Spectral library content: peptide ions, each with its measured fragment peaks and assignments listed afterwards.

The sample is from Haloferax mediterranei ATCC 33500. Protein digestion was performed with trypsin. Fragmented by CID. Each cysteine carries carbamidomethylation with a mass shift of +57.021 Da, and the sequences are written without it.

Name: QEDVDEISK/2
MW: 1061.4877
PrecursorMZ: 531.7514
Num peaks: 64
72.080 37 immonium V
81.069 6
83.057 16
84.045 20 immonium E-H2O
84.080 35 immonium K-NH3
86.096 10 immonium L/I
90.974 13
101.069 12
104.053 12
129.101 16 y1-H2O
130.083 7
147.113 8 y1
187.108 22
216.101 16
230.112 4 a2
234.147 29 y2
241.081 18 b2-NH3
242.081 18
245.073 9
258.110 18 b2
316.132 6
338.086 6
351.018 12
356.109 7 b3-NH3
373.135 12 b3
377.889 8
378.147 5
409.177 5
415.197 21
427.179 18
437.595 15
449.162 13
457.673 18
458.251 5
467.482 22
472.057 9
475.809 22
476.266 20 y4
478.739 14
485.275 20
508.229 14
508.710 14
515.231 14
517.096 8
517.563 20
522.748 100 p-H2O(2+)
523.403 8
524.203 9
526.655 12
569.224 7 b5-H2O
570.199 24 b5-NH3
574.285 5
583.320 5
591.298 47 y5
592.294 6
611.252 13
690.371 9 y6
698.265 9 b6-H2O
699.881 4
803.308 8
805.390 22 y7
806.409 8
812.329 19 b7-NH3
934.439 11 y8
Chance of being right: 99%

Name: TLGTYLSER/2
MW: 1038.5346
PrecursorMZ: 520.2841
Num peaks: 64
70.064 7
72.080 21
74.059 10 a1
84.042 4
86.096 11 immonium L/I
101.070 9
102.053 4
108.760 4
110.069 9
136.077 5 immonium Y
137.076 6
169.131 7
171.111 7 internal LG
176.121 4
187.144 100 a2
203.108 4
207.114 4
215.138 59 b2
233.126 5
241.590 4
245.623 6
246.113 6
258.629 4
272.159 7 b3
277.114 4
278.747 6
324.167 7
327.599 4
340.665 5
346.637 4
361.683 5
394.710 4
404.700 9 y7-NH3(2+)
413.213 6 y7(2+)
416.255 5
419.197 6
438.163 5
438.204 12
438.950 6
440.462 12
441.198 6
460.738 5 y8-H2O(2+)
467.254 4
468.969 6
493.999 6
498.746 5
503.199 5
504.280 4 y4
509.859 5
511.269 15 p-H2O(2+)
511.777 7
515.885 4
567.892 4
570.302 6
587.265 9
632.334 8
667.333 6 y5
721.364 4
761.382 4
762.382 4
793.335 6
802.857 5
808.399 5 y7-NH3
825.409 51 y7
Chance of being right: 85%